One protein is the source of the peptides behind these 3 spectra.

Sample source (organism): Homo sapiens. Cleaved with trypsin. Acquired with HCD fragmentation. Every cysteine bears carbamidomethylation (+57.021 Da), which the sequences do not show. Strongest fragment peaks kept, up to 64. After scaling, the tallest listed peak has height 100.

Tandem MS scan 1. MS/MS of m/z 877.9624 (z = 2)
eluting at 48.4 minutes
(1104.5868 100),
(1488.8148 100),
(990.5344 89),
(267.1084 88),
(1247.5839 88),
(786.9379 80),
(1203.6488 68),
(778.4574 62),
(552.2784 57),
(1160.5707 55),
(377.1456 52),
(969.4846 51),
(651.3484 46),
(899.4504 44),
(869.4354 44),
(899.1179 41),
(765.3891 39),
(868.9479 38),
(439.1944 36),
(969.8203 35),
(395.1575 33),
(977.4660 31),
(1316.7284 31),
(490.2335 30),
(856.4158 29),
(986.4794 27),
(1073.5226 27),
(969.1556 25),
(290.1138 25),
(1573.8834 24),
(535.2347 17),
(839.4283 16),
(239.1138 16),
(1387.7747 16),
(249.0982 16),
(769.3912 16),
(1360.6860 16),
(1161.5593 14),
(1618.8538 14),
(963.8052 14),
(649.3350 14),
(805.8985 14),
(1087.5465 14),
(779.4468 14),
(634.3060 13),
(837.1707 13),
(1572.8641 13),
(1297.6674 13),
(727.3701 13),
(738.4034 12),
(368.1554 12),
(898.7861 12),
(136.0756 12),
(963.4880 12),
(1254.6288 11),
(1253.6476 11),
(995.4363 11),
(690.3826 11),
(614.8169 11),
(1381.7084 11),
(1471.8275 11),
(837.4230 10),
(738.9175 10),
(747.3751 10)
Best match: HETALVNPDSFGIRAK, probability 0.99
Matched peaks: 239.11 a2, 249.10 b2-H2O, 267.11 b2, 368.16 b3, 439.19 b4, 552.28 b5, 651.35 b6, 747.38 b7-H2O, 765.39 b7, 769.39 b14++, 778.46 y7, 868.95 prec-H2O++, 977.47 b9, 990.53 y9, 1087.55 y10-NH3, 1104.59 y10, 1203.65 y11, 1316.73 y12, 1387.77 y13, 1488.81 y14

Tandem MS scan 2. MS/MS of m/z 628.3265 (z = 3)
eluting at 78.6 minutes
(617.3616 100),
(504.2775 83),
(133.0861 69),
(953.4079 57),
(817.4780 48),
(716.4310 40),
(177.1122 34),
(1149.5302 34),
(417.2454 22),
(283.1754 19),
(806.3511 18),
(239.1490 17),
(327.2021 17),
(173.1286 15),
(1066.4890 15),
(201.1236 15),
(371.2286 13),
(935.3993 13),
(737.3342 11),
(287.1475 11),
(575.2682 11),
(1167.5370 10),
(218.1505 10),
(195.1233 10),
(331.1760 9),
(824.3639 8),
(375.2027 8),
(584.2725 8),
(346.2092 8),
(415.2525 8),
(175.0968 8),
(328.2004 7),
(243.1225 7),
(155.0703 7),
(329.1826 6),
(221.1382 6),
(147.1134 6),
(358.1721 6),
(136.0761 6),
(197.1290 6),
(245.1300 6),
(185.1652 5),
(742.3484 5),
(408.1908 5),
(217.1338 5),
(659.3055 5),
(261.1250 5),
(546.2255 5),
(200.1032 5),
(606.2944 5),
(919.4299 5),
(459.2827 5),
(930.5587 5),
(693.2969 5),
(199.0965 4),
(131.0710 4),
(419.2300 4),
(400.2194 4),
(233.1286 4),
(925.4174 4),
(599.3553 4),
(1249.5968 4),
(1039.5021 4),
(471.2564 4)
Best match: FPYPTMSEITVLSAQAK, probability 0.95; else PFYPTMSEITVLSAQAK, probability 0.05
These differ by one swap of neighbours.
Matched peaks for the leading candidate: 136.08 immonium Y, 147.11 y1, 200.10 int. AQ, 201.12 y2-NH3, 217.13 a2, 218.15 y2, 233.13 int. PY-CO, 245.13 b2, 261.13 int. PY, 328.20 y3-H2O, 329.18 y3-NH3, 346.21 y3, 358.17 int. SAQA, 371.23 int. VLSA, 400.22 y4-NH3, 408.19 b3, 417.25 y4, 504.28 y5, 546.23 int. PTMSE, 599.36 y6-H2O, 606.29 b5, 617.36 y6, 659.31 int. PTMSEI, 716.43 y7, 737.33 b6, 806.35 b7-H2O, 817.48 y8, 824.36 b7, 925.42 a8, 930.56 y9, 935.40 b8-H2O, 953.41 b8, 1066.49 b9, 1149.53 b10-H2O, 1167.54 b10

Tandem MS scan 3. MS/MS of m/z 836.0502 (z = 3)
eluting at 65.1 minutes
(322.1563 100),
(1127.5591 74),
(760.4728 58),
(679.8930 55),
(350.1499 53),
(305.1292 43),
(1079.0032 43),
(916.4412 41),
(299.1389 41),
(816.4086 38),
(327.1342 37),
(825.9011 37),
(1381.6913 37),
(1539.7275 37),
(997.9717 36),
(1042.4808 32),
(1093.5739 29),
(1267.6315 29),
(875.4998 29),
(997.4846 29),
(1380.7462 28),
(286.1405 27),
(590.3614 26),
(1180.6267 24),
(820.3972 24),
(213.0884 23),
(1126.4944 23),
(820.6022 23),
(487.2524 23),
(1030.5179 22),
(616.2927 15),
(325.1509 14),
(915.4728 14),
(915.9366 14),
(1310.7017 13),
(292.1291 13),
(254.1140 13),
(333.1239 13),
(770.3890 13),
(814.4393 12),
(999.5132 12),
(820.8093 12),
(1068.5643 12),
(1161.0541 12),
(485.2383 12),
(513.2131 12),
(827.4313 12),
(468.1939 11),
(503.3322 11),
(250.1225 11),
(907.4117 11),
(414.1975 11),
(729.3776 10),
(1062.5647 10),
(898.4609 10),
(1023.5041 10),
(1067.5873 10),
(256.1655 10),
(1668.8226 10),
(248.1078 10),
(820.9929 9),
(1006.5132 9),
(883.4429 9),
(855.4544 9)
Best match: WYYYYQSANSSSMN[+0.9840]GLSSLRK, probability 0.99
Matched peaks: 286.14 int. N[+0.9840]GL, 322.16 a2, 350.15 b2, 503.33 y4, 513.21 b3, 590.36 y5, 760.47 y7, 770.39 y15++, 825.90 y16-NH3++, 875.50 y8, 907.41 y17-NH3++, 915.94 y17++, 997.48 y18++, 1079.00 y19++, 1093.57 y10, 1267.63 y12, 1381.69 y13, 1539.73 y15

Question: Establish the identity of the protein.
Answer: Zinc fingers and homeoboxes protein 1 (ZHX1, Q9UKY1).

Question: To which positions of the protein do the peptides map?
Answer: FPYPTMSEITVLSAQAK (306-322), HETALVNPDSFGIRAK (455-470), WYYYYQSANSSSMNGLSSLRK (722-742).

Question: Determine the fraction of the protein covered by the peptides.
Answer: That is 54 of 873 residues, so 6%.